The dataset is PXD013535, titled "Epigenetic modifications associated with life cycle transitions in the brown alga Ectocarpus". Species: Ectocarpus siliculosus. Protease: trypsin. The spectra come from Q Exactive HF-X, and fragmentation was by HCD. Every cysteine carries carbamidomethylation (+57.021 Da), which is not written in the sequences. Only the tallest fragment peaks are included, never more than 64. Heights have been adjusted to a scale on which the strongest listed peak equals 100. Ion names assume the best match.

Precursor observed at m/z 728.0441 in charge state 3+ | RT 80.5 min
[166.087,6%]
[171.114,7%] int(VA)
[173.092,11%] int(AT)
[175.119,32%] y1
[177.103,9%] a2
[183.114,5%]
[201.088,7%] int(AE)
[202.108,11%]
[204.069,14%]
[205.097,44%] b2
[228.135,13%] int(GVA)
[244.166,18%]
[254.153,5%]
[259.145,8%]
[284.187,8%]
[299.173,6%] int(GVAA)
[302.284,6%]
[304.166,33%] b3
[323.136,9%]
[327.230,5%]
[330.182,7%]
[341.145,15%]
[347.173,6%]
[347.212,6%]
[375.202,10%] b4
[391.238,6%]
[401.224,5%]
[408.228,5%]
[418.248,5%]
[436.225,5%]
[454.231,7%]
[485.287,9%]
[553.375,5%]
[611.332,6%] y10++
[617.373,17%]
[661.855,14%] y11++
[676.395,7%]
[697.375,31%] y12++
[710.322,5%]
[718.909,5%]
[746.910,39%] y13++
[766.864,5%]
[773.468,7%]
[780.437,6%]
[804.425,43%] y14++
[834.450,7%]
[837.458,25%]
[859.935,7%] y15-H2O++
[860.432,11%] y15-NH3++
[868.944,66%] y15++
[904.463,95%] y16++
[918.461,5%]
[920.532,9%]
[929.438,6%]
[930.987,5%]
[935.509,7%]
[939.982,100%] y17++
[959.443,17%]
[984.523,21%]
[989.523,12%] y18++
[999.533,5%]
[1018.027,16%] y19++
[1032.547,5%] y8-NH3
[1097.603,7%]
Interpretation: FGVAAEDVATTAYEIVRVDR (prob. 99%)
Intensity explained: 64%
Bonds covered: 11 of 19
Protein: Superoxide dismutase (Esi_0056_0049, D8LPY1)
Location: 287-306
Precursor neutral mass: 2181.110 Da
Residues whose order the peaks leave open: T11-D19